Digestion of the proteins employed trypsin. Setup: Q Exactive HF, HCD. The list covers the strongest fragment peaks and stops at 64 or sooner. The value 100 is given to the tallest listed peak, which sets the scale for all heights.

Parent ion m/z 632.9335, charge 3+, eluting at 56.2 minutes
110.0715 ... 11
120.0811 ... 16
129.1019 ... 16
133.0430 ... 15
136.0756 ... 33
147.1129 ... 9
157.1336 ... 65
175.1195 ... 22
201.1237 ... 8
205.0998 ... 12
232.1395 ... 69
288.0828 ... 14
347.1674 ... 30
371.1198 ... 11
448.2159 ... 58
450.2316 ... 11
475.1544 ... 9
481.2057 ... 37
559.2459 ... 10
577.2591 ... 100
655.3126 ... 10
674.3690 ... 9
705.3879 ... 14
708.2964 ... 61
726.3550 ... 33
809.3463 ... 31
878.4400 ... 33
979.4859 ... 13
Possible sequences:
* AIFHEGAC[Carbamidomethyl]SDTMETDGR (99%)
PTMs: carbamidomethylation on C8
Elemental formula: C76H117N23O30S2
Calculated monoisotopic mass: 1895.7778 Da
Precursor error: +0.5 ppm
Explained intensity: 70%
Bond coverage: 9 of 16
Ions assigned:
  175.12 y1
  232.14 y2
  347.17 y3
  448.22 y4
  577.26 y5
  708.30 y6
  809.35 y7
  655.31 b6
  726.36 b7
  559.25 y5-18
  157.13 a2
  110.07 Imm-H
  120.08 Imm-F
  133.04 Imm-C(cam)